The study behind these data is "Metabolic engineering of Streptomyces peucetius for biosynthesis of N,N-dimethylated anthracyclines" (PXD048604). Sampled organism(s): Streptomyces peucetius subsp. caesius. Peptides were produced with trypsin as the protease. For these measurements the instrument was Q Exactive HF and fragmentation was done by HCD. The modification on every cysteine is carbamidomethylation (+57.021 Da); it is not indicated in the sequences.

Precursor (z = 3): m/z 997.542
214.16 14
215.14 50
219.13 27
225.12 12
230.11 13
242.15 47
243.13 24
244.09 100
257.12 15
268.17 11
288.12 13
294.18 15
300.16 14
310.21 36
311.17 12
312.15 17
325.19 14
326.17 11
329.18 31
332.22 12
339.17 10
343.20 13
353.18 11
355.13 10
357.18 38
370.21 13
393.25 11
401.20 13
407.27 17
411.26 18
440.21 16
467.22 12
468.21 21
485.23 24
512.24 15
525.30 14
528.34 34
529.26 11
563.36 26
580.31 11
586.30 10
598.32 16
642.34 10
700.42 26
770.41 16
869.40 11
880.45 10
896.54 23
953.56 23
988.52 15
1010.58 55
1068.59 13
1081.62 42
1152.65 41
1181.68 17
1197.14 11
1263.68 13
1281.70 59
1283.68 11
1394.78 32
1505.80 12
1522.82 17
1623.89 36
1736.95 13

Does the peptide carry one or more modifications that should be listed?
No modification to report.

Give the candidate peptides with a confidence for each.
GGEIQLTDALQQLTQIEAAGGPVHGVLFK
Confidence: very strong, 99%
Next best: none

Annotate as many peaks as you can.
214.16 -> internal-IQ-CO, 215.14 -> internal-LT, 230.11 -> internal-TQ, 242.15 -> internal-IQ, 244.09 -> b3, 257.12 -> internal-QQ, 288.12 -> internal-TDA, 294.18 -> y2, 300.16 -> internal-GEI, 311.17 -> internal-GGPV, 325.19 -> internal-QLT-H2O, 329.18 -> a4, 339.17 -> b4-H2O, 343.20 -> internal-QLT, 357.18 -> b4, 370.21 -> internal-LQQ, 401.20 -> internal-LTDA, 407.27 -> y3, 467.22 -> b5-H2O, 468.21 -> b5-NH3, 485.23 -> b5, 563.36 -> y5, 580.31 -> b6-H2O, 598.32 -> b6, 700.42 -> y6, 896.54 -> y8, 953.56 -> y9, 988.52 -> y19-NH3^2+, 1010.58 -> y10, 1081.62 -> y11, 1152.65 -> y12, 1197.14 -> y23^2+, 1263.68 -> y13-H2O, 1281.70 -> y13, 1283.68 -> b26-H2O^2+, 1394.78 -> y14, 1505.80 -> y15-NH3, 1522.82 -> y15, 1623.89 -> y16, 1736.95 -> y17